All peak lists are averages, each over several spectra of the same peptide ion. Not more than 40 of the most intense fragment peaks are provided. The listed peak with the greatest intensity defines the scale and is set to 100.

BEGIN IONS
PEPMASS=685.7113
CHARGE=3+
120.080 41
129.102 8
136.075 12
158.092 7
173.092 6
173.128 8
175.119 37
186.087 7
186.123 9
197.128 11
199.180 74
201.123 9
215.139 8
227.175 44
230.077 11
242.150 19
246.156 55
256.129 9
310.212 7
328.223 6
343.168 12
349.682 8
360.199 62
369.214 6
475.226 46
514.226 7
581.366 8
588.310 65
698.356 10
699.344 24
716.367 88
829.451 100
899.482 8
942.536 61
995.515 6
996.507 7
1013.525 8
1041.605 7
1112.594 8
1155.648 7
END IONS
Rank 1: LTATIENNRVILEIDNAR 0.90
Molecular formula: C87H151N27O30 | Theoretical neutral mass: 2054.1120 Da | Backbone bonds with an ion: 7 of 17 | Species: Homo sapiens | Residues the ladder does not order: L1-T2, A3-V10, I11-E13
Peak assignments:
158.09 → y1-17
175.12 → y1
197.13 → b2-18
215.14 → b2
246.16 → y2
360.20 → y3
369.21 → b4-18
475.23 → y4
588.31 → y5
699.34 → y6-18
996.51 → b9-17
1112.59 → b10

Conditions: The sample is from Homo sapiens. Fragmentation was carried out by HCD.